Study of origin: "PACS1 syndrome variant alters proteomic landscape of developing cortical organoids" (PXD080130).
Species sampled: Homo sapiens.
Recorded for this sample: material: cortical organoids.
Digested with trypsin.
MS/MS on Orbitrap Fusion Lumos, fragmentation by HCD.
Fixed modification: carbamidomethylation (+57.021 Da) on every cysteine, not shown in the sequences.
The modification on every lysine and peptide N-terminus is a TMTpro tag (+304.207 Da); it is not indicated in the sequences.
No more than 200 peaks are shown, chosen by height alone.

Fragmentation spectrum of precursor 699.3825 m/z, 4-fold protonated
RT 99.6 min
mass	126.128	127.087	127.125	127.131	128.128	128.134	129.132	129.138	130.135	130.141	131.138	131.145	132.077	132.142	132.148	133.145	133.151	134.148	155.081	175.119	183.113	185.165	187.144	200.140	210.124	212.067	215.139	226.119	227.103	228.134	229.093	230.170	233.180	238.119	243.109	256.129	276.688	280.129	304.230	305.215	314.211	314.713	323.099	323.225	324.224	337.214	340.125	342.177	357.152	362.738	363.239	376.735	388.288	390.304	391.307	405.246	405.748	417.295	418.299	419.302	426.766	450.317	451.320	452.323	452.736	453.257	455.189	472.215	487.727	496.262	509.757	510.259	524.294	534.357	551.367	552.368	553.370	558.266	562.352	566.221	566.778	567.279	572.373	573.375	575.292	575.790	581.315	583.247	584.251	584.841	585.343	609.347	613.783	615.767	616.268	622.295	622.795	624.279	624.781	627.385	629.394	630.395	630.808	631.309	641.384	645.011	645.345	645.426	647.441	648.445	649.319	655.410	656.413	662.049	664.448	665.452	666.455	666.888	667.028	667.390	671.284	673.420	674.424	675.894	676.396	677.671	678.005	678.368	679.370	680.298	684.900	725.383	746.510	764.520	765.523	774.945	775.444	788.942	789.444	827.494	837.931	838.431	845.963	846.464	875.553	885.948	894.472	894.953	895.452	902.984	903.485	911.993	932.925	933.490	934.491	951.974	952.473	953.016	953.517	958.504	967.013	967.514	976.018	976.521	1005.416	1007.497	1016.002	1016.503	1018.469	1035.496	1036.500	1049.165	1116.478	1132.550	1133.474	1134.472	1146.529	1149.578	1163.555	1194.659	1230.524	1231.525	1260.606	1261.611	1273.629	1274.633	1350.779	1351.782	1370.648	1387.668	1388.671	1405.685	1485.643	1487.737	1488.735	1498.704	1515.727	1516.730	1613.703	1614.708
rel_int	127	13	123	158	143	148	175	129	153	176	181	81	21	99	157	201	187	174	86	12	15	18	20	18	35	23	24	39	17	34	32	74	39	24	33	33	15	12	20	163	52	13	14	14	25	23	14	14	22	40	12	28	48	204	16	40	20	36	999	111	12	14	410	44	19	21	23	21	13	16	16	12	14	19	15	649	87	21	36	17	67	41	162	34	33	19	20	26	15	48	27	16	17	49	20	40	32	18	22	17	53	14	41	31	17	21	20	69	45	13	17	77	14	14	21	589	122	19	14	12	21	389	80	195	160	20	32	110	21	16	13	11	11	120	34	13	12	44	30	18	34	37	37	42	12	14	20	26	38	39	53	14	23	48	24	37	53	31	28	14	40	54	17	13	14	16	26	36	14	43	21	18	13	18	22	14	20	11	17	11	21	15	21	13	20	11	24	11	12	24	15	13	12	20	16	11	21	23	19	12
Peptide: IPGTPGAGGRLS(ph)PENNQVLTK
Match probability: 99%
Mods: phosphorylation on S12 | Elemental formula: C106[13C]14H203N30[15N]4O39P | Monoisotopic mass: 2793.5035 Da | Precursor mass error: -0.9 ppm | Matched intensity: 77% | Backbone bonds with an ion: 13 of 20 | From protein: Transcription initiation factor TFIID subunit 12 (TAF12, Q16514) | Organism: Homo sapiens | Precursor neutral mass: 2793.501 Da | Residues whose order the peaks leave open: P2-G3, P5-G6, A7-R10, S12-E14
Identified fragments: 126.128 reporter, 127.087 internal-PG-CO, 127.125 reporter, 127.131 reporter, 128.128 reporter, 128.134 reporter, 129.132 reporter, 129.138 reporter, 130.135 reporter, 130.141 reporter, 131.138 reporter, 131.145 reporter, 132.142 reporter, 132.148 reporter, 133.145 reporter, 133.151 reporter, 134.148 reporter, 155.081 internal-PG, 187.144 internal-LT-CO, 200.140 internal-QV-CO, 215.139 internal-LT, 226.119 internal-PGA, 227.103 internal-PE, 228.134 internal-QV, 229.093 internal-NN, 238.119 internal-PGT-H2O, 243.109 internal-NQ, 256.129 internal-PGT, 276.688 y2^2+, 305.215 intact tag, 324.224 y3-H2O^2+, 342.177 internal-NQV, 357.152 internal-NNQ, 390.304 a1, 391.307 a1 13C, 418.299 b1, 419.302 b1 13C, 451.320 y1, 452.323 y1 13C, 455.189 internal-PENN, 496.262 internal-PGAGGR, 534.357 y2-H2O, 552.368 y2, 553.370 y2 13C, 572.373 b3, 573.375 b3 13C, 583.247 internal-PENNQ, 584.251 internal-PENNQ 13C, 584.841 b10^2+, 585.343 b10^2+ 13C, 641.384 b11^2+, 645.426 a4, 647.441 y3-H2O, 648.445 y3-H2O 13C, 655.410 b4-H2O, 656.413 b4-H2O 13C, 665.452 y3, 666.455 y3 13C, 673.420 b4, 674.424 b4 13C, 675.894 b12-H3PO4^2+, 676.396 b12-H3PO4^2+ 13C, 746.510 y4-H2O, 764.520 y4, 765.523 y4 13C, 788.942 b14-H3PO4^2+, 789.444 b14-H3PO4^2+ 13C, 827.494 b6, 837.931 b14^2+, 838.431 b14^2+ 13C, 845.963 b15-H3PO4^2+, 846.464 b15-H3PO4^2+ 13C, 875.553 y5-NH3, 885.948 b15-H2O^2+, 894.953 b15^2+, 895.452 b15^2+ 13C, 902.984 b16-H3PO4^2+, 903.485 b16-H3PO4^2+ 13C, 951.974 b16^2+, 952.473 b16^2+ 13C, 967.013 b17-H3PO4^2+, 967.514 b17-H3PO4^2+ 13C, 1007.497 b17-NH3^2+, 1016.002 b17^2+, 1016.503 b17^2+ 13C, 1350.779 b12-H3PO4, 1351.782 b12-H3PO4 13C